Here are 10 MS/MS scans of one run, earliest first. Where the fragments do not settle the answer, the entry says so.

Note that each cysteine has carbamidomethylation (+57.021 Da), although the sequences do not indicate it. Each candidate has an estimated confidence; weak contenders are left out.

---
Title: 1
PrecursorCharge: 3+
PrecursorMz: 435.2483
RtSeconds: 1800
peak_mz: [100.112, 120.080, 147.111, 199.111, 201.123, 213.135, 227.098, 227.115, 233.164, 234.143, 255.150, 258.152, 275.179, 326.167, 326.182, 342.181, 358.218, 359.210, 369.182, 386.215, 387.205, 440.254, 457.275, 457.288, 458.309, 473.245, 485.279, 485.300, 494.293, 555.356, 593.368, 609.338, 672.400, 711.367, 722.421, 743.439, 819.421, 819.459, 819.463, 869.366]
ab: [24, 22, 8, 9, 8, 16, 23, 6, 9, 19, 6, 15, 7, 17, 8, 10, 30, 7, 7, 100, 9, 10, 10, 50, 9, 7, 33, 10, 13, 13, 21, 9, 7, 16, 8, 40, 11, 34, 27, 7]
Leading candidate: RTQVPEVFLSK
Assignment confidence: 0.99
Peak identities: 147.111 [y1] | 234.143 [y2] | 494.293 [y4] | 593.368 [y5] | 722.421 [y6] | 819.463 [y7] | 258.152 [b2] | 386.215 [b3] | 485.279 [b4] | 711.367 [b6] | 369.182 [b3-NH3] | 358.218 [a3] | 201.123 [internal LS] | 326.167 [internal VPE] | 120.080 [F immonium]

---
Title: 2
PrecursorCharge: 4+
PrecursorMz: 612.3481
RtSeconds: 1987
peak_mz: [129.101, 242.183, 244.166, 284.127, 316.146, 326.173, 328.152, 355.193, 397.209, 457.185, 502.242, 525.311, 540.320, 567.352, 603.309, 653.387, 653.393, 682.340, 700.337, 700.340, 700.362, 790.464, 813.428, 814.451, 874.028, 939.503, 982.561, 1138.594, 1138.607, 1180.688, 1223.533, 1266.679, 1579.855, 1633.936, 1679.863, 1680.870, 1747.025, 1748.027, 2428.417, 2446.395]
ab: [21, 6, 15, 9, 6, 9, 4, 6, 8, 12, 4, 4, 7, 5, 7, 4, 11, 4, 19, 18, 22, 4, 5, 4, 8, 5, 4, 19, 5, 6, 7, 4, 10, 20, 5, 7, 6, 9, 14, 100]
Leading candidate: LKKPADITDVVKPIDLPTEEPK
Assignment confidence: 0.99
Peak identities: 244.166 [y2] | 502.242 [y4] | 603.309 [y5] | 700.362 [y6] | 813.428 [y7] | 1138.594 [y10] | 1266.679 [y11] | 1579.855 [y14] | 242.183 [b2] | 653.393 [b6] | 982.561 [b9] | 1180.688 [b11] | 1633.936 [b15] | 1747.025 [b16] | 874.028 [b16++] | 129.101 [y1-H2O] | 355.193 [y3-H2O] | 682.340 [y6-H2O] | 316.146 [internal TDV] | 397.209 [internal PADI] | 1748.027 [b16 iso1]

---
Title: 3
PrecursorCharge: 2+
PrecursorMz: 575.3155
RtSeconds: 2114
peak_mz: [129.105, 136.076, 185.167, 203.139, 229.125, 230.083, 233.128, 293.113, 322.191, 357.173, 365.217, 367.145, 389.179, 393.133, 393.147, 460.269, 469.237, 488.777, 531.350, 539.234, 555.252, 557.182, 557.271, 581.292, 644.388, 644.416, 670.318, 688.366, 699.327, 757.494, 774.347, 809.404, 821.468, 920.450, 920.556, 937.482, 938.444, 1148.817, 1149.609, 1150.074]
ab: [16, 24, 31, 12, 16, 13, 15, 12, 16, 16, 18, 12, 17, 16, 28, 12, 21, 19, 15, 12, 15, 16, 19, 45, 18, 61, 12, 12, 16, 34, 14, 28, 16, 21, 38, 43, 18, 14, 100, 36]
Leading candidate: NDYIISVVAR
Assignment confidence: 0.65
Peak identities: 644.416 [y6] | 757.494 [y7] | 920.556 [y8] | 393.147 [b3] | 229.125 [y2-NH3] | 136.076 [Y immonium]

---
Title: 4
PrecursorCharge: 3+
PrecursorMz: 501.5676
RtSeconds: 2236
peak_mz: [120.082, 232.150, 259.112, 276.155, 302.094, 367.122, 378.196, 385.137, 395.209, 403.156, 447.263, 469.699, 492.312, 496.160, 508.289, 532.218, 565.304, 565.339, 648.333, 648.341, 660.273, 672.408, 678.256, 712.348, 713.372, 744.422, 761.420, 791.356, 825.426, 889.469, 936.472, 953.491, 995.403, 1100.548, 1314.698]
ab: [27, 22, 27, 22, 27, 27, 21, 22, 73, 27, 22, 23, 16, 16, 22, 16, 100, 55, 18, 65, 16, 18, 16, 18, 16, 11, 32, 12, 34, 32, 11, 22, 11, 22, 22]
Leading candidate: DGETFQLM[Oxidation]GLYGR
Assignment confidence: 0.99
Peak identities: 395.209 [y3] | 508.289 [y4] | 565.304 [y5] | 712.348 [y6] | 825.426 [y7] | 953.491 [y8] | 1100.548 [y9] | 302.094 [b3] | 791.356 [b7] | 995.403 [b9] | 648.341 [y6-CH4SO] | 936.472 [y8-NH3] | 385.137 [b4-H2O] | 660.273 [b6-H2O] | 120.082 [F immonium]

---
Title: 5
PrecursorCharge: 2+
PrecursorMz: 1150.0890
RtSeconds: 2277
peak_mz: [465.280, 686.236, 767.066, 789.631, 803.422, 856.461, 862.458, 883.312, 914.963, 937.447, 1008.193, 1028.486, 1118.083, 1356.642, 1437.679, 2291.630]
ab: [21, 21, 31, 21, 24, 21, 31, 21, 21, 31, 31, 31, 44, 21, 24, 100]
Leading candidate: no peptide assigned

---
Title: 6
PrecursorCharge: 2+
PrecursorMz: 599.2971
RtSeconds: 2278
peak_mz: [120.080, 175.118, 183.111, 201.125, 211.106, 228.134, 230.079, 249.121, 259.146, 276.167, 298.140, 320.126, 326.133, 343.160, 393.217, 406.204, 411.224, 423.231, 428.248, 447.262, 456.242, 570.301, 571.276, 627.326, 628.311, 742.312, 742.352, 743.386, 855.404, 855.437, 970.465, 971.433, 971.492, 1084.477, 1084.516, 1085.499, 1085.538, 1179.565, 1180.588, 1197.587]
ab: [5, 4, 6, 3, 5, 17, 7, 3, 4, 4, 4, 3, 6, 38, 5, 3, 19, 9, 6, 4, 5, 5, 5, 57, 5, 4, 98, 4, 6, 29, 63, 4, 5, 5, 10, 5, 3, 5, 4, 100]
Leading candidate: LNDIDGFFTR
Assignment confidence: 0.99
Peak identities: 175.118 [y1] | 276.167 [y2] | 423.231 [y3] | 570.301 [y4] | 627.326 [y5] | 742.352 [y6] | 855.437 [y7] | 970.465 [y8] | 1084.516 [y9] | 228.134 [b2] | 343.160 [b3] | 456.242 [b4] | 571.276 [b5] | 406.204 [y3-NH3] | 211.106 [b2-NH3] | 326.133 [b3-NH3] | 428.248 [a4] | 1197.587 [p] | 230.079 [internal ND] | 320.126 [internal DGF] | 120.080 [F immonium]

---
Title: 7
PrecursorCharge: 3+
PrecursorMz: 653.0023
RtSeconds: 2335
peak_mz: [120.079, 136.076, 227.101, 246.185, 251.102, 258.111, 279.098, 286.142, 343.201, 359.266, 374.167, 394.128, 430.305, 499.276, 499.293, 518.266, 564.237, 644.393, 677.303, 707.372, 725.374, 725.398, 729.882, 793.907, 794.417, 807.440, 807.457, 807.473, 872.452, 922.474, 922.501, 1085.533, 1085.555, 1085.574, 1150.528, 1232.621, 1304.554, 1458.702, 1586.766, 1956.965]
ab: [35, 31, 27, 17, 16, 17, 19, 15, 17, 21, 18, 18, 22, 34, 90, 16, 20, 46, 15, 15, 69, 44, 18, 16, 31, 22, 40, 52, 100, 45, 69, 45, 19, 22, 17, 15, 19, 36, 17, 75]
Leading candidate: KAEGIPEFYDYDVALVK
Assignment confidence: 0.99
Peak identities: 246.185 [y2] | 359.266 [y3] | 430.305 [y4] | 644.393 [y6] | 807.457 [y7] | 922.501 [y8] | 1085.555 [y9] | 1232.621 [y10] | 1458.702 [y12] | 499.293 [b5] | 725.374 [b7] | 872.452 [b8] | 518.266 [b9++] | 1150.528 [b10] | 707.372 [b7-H2O] | 227.101 [internal PE] | 251.102 [internal YD-CO] | 258.111 [internal AEG] | 279.098 [internal YD] | 286.142 [internal DVA] | 394.128 [internal DYD] | 120.079 [F immonium] | 136.076 [Y immonium]

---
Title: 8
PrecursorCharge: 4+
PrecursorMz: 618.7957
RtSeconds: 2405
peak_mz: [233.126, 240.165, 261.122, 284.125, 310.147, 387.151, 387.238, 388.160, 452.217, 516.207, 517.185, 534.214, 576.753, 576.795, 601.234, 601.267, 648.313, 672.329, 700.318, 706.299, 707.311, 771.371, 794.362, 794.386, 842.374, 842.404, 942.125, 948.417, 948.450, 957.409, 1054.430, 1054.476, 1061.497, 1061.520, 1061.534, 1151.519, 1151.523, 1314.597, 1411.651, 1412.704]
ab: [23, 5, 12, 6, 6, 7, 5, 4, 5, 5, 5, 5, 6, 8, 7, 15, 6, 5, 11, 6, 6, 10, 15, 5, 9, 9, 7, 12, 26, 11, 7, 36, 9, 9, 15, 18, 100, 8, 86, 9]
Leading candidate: LFQEEFPGIPYPPDAAVECHR
Assignment confidence: 0.99
Peak identities: 700.318 [y5] | 771.371 [y6] | 842.404 [y7] | 957.409 [y8] | 1054.476 [y9] | 1151.523 [y10] | 1314.597 [y11] | 1411.651 [y12] | 794.362 [b6] | 948.450 [b8] | 1061.534 [b9] | 261.122 [internal PY] | 284.125 [internal PDA] | 387.151 [internal QEE] | 452.217 [internal PPDAA]

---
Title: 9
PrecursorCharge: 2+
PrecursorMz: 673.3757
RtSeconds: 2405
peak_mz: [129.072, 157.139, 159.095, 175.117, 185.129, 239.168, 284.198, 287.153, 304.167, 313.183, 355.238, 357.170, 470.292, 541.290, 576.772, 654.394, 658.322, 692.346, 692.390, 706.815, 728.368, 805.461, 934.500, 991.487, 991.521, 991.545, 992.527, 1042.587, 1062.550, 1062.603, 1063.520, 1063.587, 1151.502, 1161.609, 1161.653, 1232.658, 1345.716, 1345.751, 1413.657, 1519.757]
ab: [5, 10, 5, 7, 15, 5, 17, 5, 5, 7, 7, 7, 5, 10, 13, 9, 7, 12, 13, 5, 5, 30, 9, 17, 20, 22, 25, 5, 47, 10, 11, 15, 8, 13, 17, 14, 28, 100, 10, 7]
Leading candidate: IAVAGELFQLER
Assignment confidence: 0.99
Peak identities: 175.117 [y1] | 304.167 [y2] | 805.461 [y6] | 934.500 [y7] | 991.521 [y8] | 1062.550 [y9] | 1161.609 [y10] | 1232.658 [y11] | 185.129 [b2] | 284.198 [b3] | 355.238 [b4] | 541.290 [b6] | 654.394 [b7] | 1042.587 [b10] | 1345.751 [p] | 992.527 [y8 iso1]

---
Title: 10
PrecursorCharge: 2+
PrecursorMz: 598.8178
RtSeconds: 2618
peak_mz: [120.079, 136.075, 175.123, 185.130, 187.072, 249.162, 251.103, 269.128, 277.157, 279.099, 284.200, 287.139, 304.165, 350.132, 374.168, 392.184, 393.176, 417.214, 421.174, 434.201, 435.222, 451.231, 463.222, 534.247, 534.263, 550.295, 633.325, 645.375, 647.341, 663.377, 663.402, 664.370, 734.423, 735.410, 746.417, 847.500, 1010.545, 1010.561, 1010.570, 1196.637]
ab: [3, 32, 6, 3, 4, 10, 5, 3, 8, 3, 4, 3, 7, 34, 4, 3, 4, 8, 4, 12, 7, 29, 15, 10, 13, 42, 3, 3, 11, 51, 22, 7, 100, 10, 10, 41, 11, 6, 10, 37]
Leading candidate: ADYLALVFER
Assignment confidence: 0.99
Peak identities: 304.165 [y2] | 451.231 [y3] | 550.295 [y4] | 663.377 [y5] | 734.423 [y6] | 847.500 [y7] | 1010.570 [y8] | 187.072 [b2] | 350.132 [b3] | 463.222 [b4] | 534.263 [b5] | 647.341 [b6] | 746.417 [b7] | 287.139 [y2-NH3] | 434.201 [y3-NH3] | 645.375 [y5-H2O] | 435.222 [a4] | 1196.637 [p] | 185.130 [internal LA] | 249.162 [internal YL-CO] | 251.103 [internal DY-CO] | 277.157 [internal YL] | 279.099 [internal DY] | 284.200 [internal ALV] | 392.184 [internal DYL] | 120.079 [F immonium] | 136.075 [Y immonium]

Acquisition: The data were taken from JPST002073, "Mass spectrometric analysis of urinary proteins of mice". Species sampled: Mus musculus. Sample details: material: urine. Digested with trypsin. Measurements were performed with TripleTOF 5600 as the instrument.